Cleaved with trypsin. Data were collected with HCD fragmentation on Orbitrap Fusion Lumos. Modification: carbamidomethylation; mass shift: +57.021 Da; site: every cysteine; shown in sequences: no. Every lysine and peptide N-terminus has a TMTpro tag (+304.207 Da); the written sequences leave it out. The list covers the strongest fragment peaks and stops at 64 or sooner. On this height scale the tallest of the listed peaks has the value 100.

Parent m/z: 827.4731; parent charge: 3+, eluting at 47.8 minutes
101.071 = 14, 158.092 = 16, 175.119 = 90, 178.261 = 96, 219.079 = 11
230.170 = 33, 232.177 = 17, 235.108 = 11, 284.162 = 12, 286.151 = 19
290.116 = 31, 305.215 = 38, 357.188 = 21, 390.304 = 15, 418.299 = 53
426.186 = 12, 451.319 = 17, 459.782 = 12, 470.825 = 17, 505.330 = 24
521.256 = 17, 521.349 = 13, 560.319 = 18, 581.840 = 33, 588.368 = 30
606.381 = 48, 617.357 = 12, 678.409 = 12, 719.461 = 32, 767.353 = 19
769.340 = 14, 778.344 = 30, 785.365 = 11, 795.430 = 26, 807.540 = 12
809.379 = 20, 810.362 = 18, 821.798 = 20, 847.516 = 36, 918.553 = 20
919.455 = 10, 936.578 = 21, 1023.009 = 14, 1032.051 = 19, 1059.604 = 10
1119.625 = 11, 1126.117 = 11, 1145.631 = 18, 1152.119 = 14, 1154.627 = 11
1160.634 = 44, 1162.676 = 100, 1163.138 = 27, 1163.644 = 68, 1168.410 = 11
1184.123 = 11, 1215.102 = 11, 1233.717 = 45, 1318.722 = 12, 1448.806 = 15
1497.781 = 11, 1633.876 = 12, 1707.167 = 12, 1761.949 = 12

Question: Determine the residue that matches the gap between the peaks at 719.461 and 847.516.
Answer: Observed difference: 128.055. Matching residue: glutamine (Q). Residue mass: 128.059.

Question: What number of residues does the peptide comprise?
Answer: Its length is 17 residues.

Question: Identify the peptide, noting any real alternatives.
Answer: ISTLQANSQAPEESIKR
Confidence in the match: almost certain

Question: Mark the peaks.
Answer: imm(Q) 101.071; y1-NH3 158.092; y1 175.119; cleaved tag 305.215; a1 390.304; b1 418.299; y5-H2O^2 459.782; b2 505.330; y7^2 581.840; b3-H2O 588.368; b3 606.381; y8^2 617.357; b4 719.461; y4 807.540; precursor-NH3^3 821.798; b5 847.516; b6 918.553; y5 936.578; y16^2 1032.051; b8 1119.625; y7-NH3 1145.631; y7 1162.676; y8 1233.717; b10 1318.722; y10 1448.806; y12 1633.876; y13 1761.949